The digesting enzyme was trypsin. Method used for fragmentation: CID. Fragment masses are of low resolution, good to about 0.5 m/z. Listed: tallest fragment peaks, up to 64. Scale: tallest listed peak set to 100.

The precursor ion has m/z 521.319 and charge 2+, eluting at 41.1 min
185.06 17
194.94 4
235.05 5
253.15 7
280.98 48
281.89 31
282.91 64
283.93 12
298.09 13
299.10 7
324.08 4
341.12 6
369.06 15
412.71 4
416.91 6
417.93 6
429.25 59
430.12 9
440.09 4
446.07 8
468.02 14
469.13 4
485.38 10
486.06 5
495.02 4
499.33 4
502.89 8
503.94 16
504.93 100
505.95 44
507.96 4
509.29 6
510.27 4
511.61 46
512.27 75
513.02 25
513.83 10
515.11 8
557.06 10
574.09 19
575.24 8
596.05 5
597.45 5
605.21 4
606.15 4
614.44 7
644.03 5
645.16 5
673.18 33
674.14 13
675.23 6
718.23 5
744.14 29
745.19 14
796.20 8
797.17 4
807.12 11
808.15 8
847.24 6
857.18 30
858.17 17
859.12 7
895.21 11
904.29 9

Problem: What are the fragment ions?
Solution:
185.06 → b2
298.09 → b3
341.12 → a4
369.06 → b4
429.25 → y8(2+)
440.09 → a5
446.07 → y4
468.02 → b5
469.13 → b5 13C
512.27 → p-18(2+)
557.06 → y5-17
574.09 → y5
575.24 → y5 13C
596.05 → b6
673.18 → y6
674.14 → y6 13C
744.14 → y7
745.19 → y7 13C
796.20 → b8
797.17 → b8 13C
857.18 → y8
858.17 → y8 13C
895.21 → b9

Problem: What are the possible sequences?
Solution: LALAVQEAVK
Match probability: 0.99

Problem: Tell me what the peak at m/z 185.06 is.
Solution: m/z 185.06 is labelled b2, which refers to the first 2 residues (LA), charge 1+.

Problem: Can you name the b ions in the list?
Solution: b2, b3, b4, b5, b6, b8 and b9.

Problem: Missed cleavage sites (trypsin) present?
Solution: Count: 0.